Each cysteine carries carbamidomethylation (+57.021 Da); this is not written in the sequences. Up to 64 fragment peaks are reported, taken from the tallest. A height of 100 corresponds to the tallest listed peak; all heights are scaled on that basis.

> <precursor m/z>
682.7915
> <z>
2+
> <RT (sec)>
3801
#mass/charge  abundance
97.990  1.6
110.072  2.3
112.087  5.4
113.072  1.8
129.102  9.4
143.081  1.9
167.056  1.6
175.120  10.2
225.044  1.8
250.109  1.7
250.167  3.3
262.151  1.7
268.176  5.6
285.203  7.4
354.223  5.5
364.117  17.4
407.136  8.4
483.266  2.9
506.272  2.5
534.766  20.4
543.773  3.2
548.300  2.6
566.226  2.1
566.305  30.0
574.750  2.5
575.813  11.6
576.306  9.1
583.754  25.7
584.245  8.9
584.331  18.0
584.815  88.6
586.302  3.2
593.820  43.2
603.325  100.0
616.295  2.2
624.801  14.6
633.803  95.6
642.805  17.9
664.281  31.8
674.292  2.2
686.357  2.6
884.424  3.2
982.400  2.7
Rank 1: KRS[+79.9663]ET[+79.9663]PPFSR
Estimated confidence: 99%
Alternative assignments: n/a
PTMs: phosphorylation on S3 and phosphorylation on T5 | Elemental formula: C52H87N17O22P2 | Error: -0.2 ppm | Intensity explained: 44% | Cleavages seen: 5 of 9 | Neutral mass: 1363.568 Da
Interpreted peaks:
175.120,y1 +R
262.151,y2 +S
506.272,y4 +PF
603.325,y5 +P
285.203,b2 +KR
586.302,y5-NH3
686.357,y6-H3PO4
982.400,y8-H3PO4
268.176,b2-NH3
354.223,b3-H3PO4
483.266,b4-H3PO4
664.281,b5-H3PO4
633.803,parent-H3PO4++
112.087,imm. R-NH3

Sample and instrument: The sample analysed here came from Caenorhabditis elegans. Experimental condition: material: whole animals, neuronal proteins labelled by TurboID; genotype: pan-neuronal pkc-1(A160E) gain of function; pan-neuronal TurboID; time: young adult; extract: streptavidin-enriched proteins, phosphopeptides. Enzyme: trypsin. Instrument: Q Exactive HF, HCD.